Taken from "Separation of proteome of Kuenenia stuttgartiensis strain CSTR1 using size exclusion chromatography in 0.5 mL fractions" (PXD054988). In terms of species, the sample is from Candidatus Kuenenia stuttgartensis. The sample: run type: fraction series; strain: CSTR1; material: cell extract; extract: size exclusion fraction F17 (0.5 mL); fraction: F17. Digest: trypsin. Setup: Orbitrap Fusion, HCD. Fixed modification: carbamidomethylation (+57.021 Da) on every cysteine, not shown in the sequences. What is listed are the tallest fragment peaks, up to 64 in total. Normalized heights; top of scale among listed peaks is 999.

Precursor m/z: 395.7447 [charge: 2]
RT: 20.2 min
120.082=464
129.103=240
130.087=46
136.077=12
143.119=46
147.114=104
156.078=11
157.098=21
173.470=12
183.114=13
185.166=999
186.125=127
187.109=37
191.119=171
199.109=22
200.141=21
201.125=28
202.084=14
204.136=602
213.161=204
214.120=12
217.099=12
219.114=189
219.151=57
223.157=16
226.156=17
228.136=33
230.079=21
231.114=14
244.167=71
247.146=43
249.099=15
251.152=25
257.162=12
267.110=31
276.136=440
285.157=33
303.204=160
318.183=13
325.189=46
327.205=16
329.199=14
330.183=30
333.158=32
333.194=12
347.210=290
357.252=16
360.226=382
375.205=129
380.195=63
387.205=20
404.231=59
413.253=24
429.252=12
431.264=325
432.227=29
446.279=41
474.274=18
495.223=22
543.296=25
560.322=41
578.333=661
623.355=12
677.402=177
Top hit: IVFAGVGK (0.99)
PTMs: none | Molecular formula: C38H63N9O9 | Monoisotopic mass: 789.4749 Da | Precursor mass error: -0.0 ppm | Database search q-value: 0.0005 | Protein: Diaminopimelate decarboxylase (lysa, Q1Q5N0) | Residues: 99-106 | Order not fixed by the main ion series: none
Annotation:
147.114  y(1)
204.136  y(2)
303.204  y(3)
578.333  y(6)
677.402  y(7)
213.161  b(2)
360.226  b(3)
431.264  b(4)
129.103  y(1)-H2O
130.087  y(1)-NH3
186.125  y(2)-H2O
187.109  y(2)-NH3
413.253  b(4)-H2O
185.166  a(2)
157.098  int. GV
191.119  int. FA-CO
214.120  int. GVG
219.114  int. FA
219.151  int. VF-CO
228.136  int. AGV
247.146  int. VF
276.136  int. FAG
285.157  int. AGVG
318.183  int. VFA
375.205  int. VFAG
120.082  immonium F